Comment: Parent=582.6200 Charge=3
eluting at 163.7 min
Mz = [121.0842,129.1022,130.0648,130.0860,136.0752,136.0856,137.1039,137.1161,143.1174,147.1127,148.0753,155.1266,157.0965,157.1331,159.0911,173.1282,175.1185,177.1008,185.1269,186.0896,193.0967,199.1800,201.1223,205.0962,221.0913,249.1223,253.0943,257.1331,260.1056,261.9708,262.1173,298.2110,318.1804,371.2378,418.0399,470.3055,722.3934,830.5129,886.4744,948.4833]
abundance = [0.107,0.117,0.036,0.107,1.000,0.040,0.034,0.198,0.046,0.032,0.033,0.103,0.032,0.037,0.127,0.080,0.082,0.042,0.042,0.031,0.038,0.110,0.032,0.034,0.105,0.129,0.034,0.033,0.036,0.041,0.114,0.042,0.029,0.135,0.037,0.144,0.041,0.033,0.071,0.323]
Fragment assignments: 175.1185 [y1 +R] | 371.2378 [y3 +PV] | 470.3055 [y4 +V] | 722.3934 [y6 +HD] | 948.4833 [y8 +PE] | 221.0913 [b2 +YG] | 193.0967 [a2] | 177.1008 [GF-CO internal] | 205.0962 [GF internal] | 253.0943 [HD internal] | 260.1056 [MQ internal] | 262.1173 [GFG internal] | 318.1804 [FGL internal] | 136.0752 [imm(Y)]
Possible identities:
1. YGFGLMQPEHDVPVR as its M+1 isotope [0.90]
Calculated mass: 1743.8403 Da
Share of listed intensity explained: 56%
Backbone bonds with an ion: 6 of 14
Protein's organism: Homo sapiens
Residues the ladder does not order: Y1-G2, F3-Q7, P8-E9, H10-D11, P13-V14

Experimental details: Taxonomy: Homo sapiens. Primary stromal cell lysates mixed with a heavy SILAC spike-in standard, digested, fractionated into about 6 fractions and analysed by LC-MS/MS on a Q Exactive Orbitrap. Recorded for this sample: material: ectopic endometriotic stromal cells; method: SILAC spike-in standard, Q Exactive LC-MS/MS. The peptides come from proteins digested with trypsin. Fragmentation mode: HCD.